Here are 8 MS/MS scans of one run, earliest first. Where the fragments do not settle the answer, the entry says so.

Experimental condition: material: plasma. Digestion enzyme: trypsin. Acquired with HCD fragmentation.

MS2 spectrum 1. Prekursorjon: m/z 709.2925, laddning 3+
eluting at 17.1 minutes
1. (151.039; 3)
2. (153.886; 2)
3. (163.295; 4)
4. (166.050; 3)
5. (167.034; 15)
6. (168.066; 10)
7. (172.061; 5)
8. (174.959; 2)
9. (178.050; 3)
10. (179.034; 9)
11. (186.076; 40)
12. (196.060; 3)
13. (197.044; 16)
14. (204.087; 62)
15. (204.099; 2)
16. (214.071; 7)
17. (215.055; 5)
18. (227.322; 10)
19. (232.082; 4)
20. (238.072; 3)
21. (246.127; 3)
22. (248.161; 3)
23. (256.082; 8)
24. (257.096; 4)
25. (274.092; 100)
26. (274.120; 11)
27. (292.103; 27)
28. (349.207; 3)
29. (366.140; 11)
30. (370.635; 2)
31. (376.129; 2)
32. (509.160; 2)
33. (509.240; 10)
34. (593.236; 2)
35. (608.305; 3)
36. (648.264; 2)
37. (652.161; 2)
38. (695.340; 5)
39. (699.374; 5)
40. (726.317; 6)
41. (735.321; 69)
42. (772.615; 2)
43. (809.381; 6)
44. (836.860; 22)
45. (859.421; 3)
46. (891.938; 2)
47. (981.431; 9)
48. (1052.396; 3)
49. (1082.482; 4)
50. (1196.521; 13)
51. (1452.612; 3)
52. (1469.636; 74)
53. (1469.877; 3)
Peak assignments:
274.09	NeuAc-H2O
1469.64	Y0
735.32	Y0²⁺
204.09	HexNAc
186.08	HexNAc-H2O
292.10	NeuAc
836.86	Y1²⁺
1196.52	y11
366.14	HexHexNAc
274.12	b2
509.24	y4
168.07	HexNAc-2H2O
981.43	y9
809.38	y7
695.34	y6
1082.48	y10
246.13	a2
608.31	y5
349.21	y3
248.16	y2
376.13	int(C[Carbamidomethyl]NT)
Top candidate: LC[Carbamidomethyl]NTGDNSVC[Carbamidomethyl]TTK with O-linked sugar of composition HexNAc1Hex1NeuAc1 (+656.228 Da) (unlocalised)
Certainty: high

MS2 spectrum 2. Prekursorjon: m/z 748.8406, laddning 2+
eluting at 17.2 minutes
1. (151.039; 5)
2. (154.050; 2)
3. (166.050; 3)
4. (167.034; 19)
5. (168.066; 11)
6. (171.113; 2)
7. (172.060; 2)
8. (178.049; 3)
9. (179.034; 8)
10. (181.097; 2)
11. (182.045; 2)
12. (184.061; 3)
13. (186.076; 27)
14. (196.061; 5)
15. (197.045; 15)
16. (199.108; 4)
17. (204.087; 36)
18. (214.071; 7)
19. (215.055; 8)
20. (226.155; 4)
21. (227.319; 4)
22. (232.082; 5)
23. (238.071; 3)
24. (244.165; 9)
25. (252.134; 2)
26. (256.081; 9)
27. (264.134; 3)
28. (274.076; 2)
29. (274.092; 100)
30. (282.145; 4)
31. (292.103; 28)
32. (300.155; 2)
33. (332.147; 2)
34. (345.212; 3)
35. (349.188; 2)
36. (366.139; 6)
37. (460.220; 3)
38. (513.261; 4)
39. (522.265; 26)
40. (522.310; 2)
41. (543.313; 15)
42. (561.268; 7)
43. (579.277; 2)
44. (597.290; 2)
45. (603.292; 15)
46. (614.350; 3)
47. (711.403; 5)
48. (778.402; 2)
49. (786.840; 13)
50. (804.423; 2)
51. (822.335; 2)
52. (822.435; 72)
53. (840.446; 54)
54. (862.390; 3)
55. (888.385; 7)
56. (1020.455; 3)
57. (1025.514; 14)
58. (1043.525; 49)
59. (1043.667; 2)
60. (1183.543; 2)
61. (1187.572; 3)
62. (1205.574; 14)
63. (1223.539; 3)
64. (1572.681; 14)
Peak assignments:
274.09	NeuAc-H2O
840.45	Y0
1043.53	Y1
204.09	HexNAc
292.10	NeuAc
186.08	HexNAc-H2O
522.27	Y1²⁺
543.31	y5
168.07	HexNAc-2H2O
244.17	y2
366.14	HexHexNAc
711.40	y7
282.15	int(PTT-H2O)
199.11	a2
226.16	y2-H2O
345.21	y3
614.35	y6
597.29	b6
300.16	int(PTT)
579.28	b6-H2O
Top candidate: EPAPTTPK and O-linked sugar of composition HexNAc1Hex1NeuAc1 (+656.228 Da), position not fixed by the fragments
Certainty: high

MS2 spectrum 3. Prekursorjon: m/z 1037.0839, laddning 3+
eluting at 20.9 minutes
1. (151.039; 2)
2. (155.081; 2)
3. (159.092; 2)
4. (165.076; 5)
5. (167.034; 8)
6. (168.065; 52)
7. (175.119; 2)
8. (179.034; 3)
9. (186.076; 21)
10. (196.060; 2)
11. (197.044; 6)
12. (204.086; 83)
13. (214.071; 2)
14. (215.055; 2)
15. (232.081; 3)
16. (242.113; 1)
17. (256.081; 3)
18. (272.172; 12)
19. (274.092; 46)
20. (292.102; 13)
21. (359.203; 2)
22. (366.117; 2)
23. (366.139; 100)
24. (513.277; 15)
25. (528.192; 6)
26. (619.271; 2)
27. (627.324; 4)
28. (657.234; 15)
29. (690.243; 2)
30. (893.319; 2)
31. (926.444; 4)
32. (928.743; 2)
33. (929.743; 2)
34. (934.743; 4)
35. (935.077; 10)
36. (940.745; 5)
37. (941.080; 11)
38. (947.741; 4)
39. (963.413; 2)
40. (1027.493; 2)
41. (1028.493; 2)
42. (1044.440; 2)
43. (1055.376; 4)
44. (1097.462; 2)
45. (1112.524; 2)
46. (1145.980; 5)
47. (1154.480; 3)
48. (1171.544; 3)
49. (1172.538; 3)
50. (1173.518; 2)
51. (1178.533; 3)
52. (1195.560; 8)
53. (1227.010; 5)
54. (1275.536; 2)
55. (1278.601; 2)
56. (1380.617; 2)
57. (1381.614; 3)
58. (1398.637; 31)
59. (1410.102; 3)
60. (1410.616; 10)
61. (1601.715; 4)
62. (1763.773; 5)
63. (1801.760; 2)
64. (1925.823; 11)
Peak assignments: no ion series assigned
Top candidate: not identified

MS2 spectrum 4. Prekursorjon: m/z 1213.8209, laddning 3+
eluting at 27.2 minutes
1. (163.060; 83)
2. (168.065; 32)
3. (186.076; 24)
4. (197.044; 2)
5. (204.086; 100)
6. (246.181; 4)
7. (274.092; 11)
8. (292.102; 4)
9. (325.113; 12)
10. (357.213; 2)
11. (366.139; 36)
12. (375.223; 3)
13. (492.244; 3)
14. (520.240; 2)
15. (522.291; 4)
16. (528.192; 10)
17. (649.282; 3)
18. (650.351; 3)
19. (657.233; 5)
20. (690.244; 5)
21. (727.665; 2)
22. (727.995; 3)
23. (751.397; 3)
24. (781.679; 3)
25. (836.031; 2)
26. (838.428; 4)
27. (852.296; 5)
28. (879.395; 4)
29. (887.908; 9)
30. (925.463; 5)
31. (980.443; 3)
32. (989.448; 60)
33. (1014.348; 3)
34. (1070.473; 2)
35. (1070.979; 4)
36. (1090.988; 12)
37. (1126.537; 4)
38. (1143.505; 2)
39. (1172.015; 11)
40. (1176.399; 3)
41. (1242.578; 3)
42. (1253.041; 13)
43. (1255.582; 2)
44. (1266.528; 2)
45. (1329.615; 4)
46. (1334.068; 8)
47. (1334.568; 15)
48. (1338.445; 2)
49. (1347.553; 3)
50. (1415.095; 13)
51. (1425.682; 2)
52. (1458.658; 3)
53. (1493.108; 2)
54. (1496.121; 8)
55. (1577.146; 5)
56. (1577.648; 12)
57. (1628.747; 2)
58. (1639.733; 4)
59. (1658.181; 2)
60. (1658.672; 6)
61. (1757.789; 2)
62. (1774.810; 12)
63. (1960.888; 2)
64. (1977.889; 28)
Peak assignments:
204.09	HexNAc
989.45	Y1²⁺
366.14	HexHexNAc
168.07	HexNAc-2H2O
1977.89	Y1
186.08	HexNAc-H2O
1334.57	Y5²⁺ 13C
1253.04	Y4²⁺
1090.99	Y2²⁺
1774.81	Y0
1172.02	Y3²⁺
528.19	Hex2HexNAc
887.91	Y0²⁺
1334.07	Y5²⁺
925.46	y8
522.29	y4
838.43	y7
246.18	y2
1126.54	y10
781.68	Y3³⁺
751.40	y6
728.00	Y2³⁺ 13C
650.35	y5
375.22	y3
492.24	a5
649.28	b6
1255.58	y11
520.24	b5
1425.68	y13
357.21	y3-H2O
727.67	Y2³⁺
Top candidate: FSDGLESNSSTQFEVK, glycosylated (about 1865 Da of glycan, composition uncertain)
Certainty: high

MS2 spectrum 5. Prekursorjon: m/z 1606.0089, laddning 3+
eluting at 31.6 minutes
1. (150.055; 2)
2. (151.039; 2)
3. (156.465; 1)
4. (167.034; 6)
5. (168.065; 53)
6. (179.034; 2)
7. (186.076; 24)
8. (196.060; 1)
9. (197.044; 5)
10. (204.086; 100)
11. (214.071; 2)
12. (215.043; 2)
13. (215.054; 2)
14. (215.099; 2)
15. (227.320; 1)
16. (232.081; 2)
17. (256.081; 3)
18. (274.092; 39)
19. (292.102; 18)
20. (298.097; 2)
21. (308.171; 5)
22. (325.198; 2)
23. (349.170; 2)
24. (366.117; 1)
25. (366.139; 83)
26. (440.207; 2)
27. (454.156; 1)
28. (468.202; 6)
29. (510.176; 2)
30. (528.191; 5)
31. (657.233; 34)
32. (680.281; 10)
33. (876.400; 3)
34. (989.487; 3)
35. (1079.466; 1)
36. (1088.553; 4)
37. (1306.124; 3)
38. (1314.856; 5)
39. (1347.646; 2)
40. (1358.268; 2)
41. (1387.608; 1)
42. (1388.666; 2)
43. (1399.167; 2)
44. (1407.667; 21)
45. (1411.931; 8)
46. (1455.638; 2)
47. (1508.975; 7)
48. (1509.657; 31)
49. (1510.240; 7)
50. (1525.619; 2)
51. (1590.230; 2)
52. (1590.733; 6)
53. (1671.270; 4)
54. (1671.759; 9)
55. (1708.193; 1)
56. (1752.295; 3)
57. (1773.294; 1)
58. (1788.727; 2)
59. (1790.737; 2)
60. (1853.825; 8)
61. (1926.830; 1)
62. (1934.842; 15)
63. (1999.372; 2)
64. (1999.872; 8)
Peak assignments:
204.09	HexNAc
366.14	HexHexNAc
168.07	HexNAc-2H2O
274.09	NeuAc-H2O
657.23	HexHexNAcNeuAc
186.08	HexNAc-H2O
1407.67	Y1²⁺
292.10	NeuAc
680.28	b6
1671.76	Y4²⁺ 13C
1590.73	Y3²⁺ 13C
468.20	b4
308.17	b3
528.19	Hex2HexNAc
1671.27	Y4²⁺
1088.55	b10
1306.12	Y0²⁺
876.40	b8
989.49	b9
1752.30	Y5²⁺
510.18	int(HC[Carbamidomethyl]PD)
349.17	y3
440.21	a4
1590.23	Y3²⁺
1388.67	b13
298.10	int(HC[Carbamidomethyl])
Top candidate: LGHC[Carbamidomethyl]PDPVLVNGEFSSSGPVN[Glycan:HexNAc4Hex5NeuAc2]VSDK
Certainty: high
Chemical formula: C196H311N37O100S; Calculated monoisotopic mass: 4815.0109 Da; Matched intensity: 75%; Residues whose order the peaks leave open: L1-H3, P5-D6, P7-V8, N11-E13, F14-V22, S23-K25

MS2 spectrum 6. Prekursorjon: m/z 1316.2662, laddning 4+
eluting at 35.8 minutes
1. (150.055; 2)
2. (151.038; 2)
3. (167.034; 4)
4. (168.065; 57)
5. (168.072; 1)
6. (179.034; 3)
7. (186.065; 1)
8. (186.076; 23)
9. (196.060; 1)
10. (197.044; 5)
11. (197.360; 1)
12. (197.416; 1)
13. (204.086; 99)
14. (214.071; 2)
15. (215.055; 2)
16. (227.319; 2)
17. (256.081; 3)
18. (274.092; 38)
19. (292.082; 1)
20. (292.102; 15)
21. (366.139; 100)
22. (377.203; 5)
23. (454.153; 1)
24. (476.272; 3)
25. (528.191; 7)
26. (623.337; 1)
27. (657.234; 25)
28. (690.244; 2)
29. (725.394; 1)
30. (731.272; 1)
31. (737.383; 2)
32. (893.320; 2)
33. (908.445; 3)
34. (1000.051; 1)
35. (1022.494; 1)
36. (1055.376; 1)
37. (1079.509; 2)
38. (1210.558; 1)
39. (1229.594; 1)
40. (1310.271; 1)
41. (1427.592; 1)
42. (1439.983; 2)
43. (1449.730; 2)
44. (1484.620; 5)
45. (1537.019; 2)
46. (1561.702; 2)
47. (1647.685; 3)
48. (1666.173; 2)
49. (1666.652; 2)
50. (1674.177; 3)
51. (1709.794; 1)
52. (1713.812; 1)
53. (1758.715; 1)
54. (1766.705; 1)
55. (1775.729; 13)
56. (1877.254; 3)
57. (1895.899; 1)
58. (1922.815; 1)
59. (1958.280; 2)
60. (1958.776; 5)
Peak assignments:
366.14	HexHexNAc
204.09	HexNAc
168.07	HexNAc-2H2O
274.09	NeuAc-H2O
657.23	HexHexNAcNeuAc
186.08	HexNAc-H2O
292.10	NeuAc
1775.73	y16
528.19	Hex2HexNAc
1958.78	Y3²⁺ 13C
1484.62	y14
377.20	y3
1674.18	Y0²⁺
908.45	y8
1647.69	y15
1877.25	Y2²⁺
476.27	y4
1079.51	y10
1958.28	Y3²⁺
737.38	y6
1922.82	y17
1758.72	y16-NH3
1210.56	y11
1022.49	y9
623.34	y5
1427.59	y13
Top candidate: YFYN[Glycan:HexNAc4Hex5NeuAc1]GTSMAC[Carbamidomethyl]ETFQYGGC[Carbamidomethyl]MGNGNNFVTEK isolated at M+1
Certainty: high
Chemical formula: C217H322N42O101S4; Calculated monoisotopic mass: 5260.0234 Da; Matched intensity: 88%; Residues whose order the peaks leave open: Y1-T12, G17-C18, G22-N23, T27-K29

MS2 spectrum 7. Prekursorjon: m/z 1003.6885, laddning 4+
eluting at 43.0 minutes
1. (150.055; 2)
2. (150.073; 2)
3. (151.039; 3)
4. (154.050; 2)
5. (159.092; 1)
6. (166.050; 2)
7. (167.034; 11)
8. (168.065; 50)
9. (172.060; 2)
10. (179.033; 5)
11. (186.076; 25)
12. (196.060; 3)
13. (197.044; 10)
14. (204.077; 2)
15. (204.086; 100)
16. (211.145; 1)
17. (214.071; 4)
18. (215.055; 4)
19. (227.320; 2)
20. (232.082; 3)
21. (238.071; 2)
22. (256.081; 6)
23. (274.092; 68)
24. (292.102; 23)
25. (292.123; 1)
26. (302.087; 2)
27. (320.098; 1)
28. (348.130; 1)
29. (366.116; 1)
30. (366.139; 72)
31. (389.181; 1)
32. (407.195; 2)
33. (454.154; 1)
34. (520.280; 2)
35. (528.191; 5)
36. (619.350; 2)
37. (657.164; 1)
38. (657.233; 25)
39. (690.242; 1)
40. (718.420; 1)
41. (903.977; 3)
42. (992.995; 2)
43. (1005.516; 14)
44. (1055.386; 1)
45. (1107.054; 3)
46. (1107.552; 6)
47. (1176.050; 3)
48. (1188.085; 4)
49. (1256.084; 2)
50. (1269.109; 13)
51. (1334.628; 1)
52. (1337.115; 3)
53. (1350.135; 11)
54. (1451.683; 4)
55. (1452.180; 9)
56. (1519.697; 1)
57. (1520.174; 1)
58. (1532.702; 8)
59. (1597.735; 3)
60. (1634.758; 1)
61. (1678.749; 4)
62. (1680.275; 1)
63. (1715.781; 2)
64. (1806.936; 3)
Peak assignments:
204.09	HexNAc
366.14	HexHexNAc
274.09	NeuAc-H2O
168.07	HexNAc-2H2O
186.08	HexNAc-H2O
657.23	HexHexNAcNeuAc
292.10	NeuAc
1005.52	Y1²⁺
1269.11	Y4²⁺
1350.14	Y5²⁺
1107.55	Y2²⁺ 13C
528.19	Hex2HexNAc
1188.09	Y3²⁺
903.98	Y0²⁺
1107.05	Y2²⁺
1806.94	Y0
619.35	y5
520.28	y4
407.20	y3
718.42	y6
389.18	int(PYQ)
211.15	b2
Top candidate: LPYQGN[Glycan:HexNAc4Hex5NeuAc2]ATMLVVLMEK
Certainty: high
Chemical formula: C165H271N25O84S2; Calculated monoisotopic mass: 4010.7144 Da; Matched intensity: 78%; Residues whose order the peaks leave open: L1-P2, Y3-L10, M14-K16

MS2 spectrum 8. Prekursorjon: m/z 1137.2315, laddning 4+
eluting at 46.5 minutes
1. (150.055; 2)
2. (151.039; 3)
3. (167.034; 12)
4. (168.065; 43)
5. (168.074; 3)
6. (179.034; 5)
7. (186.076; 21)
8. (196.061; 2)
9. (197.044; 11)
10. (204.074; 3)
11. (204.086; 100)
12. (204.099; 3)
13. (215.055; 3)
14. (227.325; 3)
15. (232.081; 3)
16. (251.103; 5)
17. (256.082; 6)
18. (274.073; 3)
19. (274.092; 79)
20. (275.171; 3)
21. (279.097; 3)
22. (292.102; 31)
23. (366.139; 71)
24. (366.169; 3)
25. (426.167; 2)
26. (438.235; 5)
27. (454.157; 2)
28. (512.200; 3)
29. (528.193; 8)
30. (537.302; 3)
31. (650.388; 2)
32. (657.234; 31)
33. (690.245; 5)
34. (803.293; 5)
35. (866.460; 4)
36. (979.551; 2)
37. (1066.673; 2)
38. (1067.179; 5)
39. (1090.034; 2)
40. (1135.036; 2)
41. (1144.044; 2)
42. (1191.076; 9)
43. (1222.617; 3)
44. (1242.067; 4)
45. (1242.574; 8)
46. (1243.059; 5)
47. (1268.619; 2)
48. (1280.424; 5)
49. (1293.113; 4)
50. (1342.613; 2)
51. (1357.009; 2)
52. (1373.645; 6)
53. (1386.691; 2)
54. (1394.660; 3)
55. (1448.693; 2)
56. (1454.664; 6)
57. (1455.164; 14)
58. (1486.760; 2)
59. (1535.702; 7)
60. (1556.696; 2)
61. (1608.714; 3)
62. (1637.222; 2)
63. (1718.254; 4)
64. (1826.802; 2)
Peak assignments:
204.09	HexNAc
274.09	NeuAc-H2O
366.14	HexHexNAc
168.07	HexNAc-2H2O
292.10	NeuAc
657.23	HexHexNAcNeuAc
186.08	HexNAc-H2O
1455.16	Y4²⁺ 13C
1191.08	Y1²⁺
528.19	Hex2HexNAc
1535.70	Y5²⁺
1454.66	Y4²⁺
1373.65	Y3²⁺
438.24	y4
866.46	y8
512.20	HexHexNAcFuc
537.30	y5
275.17	y3
1222.62	y11
1486.76	y13
650.39	y6
979.55	y9
Top candidate: SLTFNETYQDISELVYGAK, glycosylated (about 2368 Da of glycan, composition uncertain)
Certainty: high